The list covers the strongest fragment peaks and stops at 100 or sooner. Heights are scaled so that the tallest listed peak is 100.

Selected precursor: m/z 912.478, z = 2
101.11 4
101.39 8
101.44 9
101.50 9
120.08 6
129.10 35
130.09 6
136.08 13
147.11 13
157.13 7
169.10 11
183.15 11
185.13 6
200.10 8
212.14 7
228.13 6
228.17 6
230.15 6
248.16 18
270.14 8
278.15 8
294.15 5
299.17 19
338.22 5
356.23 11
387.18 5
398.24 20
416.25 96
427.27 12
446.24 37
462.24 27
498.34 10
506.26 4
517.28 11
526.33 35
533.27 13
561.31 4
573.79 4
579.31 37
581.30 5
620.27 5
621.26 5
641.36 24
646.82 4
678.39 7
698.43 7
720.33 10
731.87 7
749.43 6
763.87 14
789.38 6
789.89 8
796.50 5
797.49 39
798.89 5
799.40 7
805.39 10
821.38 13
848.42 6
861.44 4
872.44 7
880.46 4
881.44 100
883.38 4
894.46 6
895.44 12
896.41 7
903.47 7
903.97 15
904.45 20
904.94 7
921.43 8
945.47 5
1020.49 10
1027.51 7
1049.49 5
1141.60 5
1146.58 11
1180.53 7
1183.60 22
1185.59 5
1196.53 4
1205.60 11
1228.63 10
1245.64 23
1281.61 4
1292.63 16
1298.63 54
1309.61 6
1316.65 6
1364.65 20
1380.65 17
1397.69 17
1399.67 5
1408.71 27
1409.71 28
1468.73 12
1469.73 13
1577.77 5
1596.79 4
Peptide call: KVQAVN(deam)GVDYAVYPATK
Posterior probability: 0.99
Modifications: deamidation on N6 | Molecular formula: C83H130N20O26 | Bond coverage: 11 of 16 | Observed mass: 1822.941 Da
Fragment matches: a1 (101.11) | y1-H2O (129.10) | y1-NH3 (130.09) | immonium Y (136.08) | y1 (147.11) | internal-PA (169.10) | internal-QA (200.10) | internal-VQ (228.13) | b2 (228.17) | y2-H2O (230.15) | y2 (248.16) | internal-PAT (270.14) | internal-VQA (299.17) | b3-H2O (338.22) | b3 (356.23) | y4-H2O (398.24) | y4 (416.25) | b4 (427.27) | a5 (498.34) | b5 (526.33) | y5-H2O (561.31) | b11++ (573.79) | y5 (579.31) | b6 (641.36) | y15-H2O++ (789.89) | y15++ (798.89) | y15++ isotope (799.40) | b9-H2O (894.46) | prec-H2O++ (903.47) | prec-NH3++ (903.97) | y9 (1027.51) | b11 (1146.58) | y11 (1183.60) | b12 (1245.64) | y12 (1298.63) | y13 (1397.69) | b13 (1408.71) | b13 isotope (1409.71) | y14 (1468.73) | y14 isotope (1469.73) | y15 (1596.79)

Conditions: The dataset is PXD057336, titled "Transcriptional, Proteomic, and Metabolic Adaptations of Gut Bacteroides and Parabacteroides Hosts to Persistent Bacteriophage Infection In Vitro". Protease used: trypsin. Instrument: Orbitrap Exploris 480, HCD.